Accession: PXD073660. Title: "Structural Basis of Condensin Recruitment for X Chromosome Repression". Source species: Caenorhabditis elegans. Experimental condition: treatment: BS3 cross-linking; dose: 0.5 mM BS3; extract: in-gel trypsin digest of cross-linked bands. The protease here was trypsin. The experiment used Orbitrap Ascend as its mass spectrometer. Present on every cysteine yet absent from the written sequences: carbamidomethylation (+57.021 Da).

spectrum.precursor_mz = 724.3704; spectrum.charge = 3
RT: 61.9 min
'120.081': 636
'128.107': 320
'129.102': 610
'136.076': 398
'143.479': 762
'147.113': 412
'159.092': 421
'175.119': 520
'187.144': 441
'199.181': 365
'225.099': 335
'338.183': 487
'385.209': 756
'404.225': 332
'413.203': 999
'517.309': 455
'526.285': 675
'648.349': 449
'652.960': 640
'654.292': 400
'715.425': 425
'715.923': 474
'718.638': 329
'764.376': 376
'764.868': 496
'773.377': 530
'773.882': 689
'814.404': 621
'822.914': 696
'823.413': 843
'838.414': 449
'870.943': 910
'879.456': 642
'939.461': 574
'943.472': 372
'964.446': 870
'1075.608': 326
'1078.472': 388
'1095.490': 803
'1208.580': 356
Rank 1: not identified
Neutral mass: 2170.089 Da